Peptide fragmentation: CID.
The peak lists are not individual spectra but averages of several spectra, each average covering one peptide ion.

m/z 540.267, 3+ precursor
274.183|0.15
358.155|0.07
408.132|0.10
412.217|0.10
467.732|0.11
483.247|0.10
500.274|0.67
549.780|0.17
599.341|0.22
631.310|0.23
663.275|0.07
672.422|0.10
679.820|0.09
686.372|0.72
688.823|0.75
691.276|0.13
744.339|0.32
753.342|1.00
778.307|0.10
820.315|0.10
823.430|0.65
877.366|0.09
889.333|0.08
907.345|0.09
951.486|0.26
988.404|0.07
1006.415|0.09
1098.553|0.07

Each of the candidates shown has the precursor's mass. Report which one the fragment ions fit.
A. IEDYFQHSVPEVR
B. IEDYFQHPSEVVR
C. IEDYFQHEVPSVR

Candidate A: IEDYFQHSVPEVR.

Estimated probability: 99%
Ions assigned: {"274.183": "y2", "500.274": "y4", "599.341": "y5", "686.372": "y6", "823.430": "y7", "412.217": "y7^2", "951.486": "y8", "1098.553": "y9", "549.780": "y9^2", "631.310": "y10^2", "688.823": "y11^2", "753.342": "y12^2", "358.155": "b3", "483.247": "y4-NH3", "467.732": "y8-NH3^2", "679.820": "y11-H2O^2", "744.339": "y12-H2O^2", "408.132": "EDY internal"}